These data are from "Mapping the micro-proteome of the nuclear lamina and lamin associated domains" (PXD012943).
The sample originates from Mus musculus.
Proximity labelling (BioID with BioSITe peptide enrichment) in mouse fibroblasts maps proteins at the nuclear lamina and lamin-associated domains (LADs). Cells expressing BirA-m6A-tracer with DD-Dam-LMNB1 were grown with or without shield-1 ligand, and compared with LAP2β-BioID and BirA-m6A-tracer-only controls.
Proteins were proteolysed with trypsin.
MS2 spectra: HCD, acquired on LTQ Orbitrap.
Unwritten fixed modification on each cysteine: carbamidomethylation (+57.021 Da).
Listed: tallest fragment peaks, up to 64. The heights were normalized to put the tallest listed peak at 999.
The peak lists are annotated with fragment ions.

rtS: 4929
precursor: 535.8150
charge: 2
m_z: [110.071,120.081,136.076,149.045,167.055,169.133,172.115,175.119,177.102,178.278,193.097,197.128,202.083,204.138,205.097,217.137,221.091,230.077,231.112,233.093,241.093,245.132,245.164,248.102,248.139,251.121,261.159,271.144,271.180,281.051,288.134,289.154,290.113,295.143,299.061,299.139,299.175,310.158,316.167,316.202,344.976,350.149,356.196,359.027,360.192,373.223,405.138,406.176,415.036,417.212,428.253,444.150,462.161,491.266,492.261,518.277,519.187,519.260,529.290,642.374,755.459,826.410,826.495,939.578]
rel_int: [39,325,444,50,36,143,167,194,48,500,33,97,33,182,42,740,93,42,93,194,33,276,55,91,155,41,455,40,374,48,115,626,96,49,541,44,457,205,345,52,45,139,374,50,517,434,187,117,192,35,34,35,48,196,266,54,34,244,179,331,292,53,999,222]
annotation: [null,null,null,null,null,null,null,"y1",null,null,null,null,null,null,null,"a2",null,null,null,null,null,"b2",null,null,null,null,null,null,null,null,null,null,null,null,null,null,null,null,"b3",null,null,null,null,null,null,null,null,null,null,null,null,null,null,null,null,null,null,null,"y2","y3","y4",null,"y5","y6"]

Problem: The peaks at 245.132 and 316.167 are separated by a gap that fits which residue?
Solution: The observed gap, 71.035, agrees with the residue mass of alanine (A), 71.037.

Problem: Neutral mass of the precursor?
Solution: Using (m/z − 1.00728) × 2, the mass is 1069.615 Da.

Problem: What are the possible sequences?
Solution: MLALLK(+226.08)R (confidence 90%)

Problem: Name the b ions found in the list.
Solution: b2 and b3.

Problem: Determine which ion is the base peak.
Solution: m/z 826.495 is assigned as y5, that is, the last 5 residues (ALLKR), charge 1+.

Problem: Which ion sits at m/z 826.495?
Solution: The ion y5 accounts for m/z 826.495: the last 5 residues (ALLKR), charge 1+.

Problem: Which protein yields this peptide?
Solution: Transcriptional repressor p66-beta (Gatad2b, Q8VHR5), residues 45 to 51.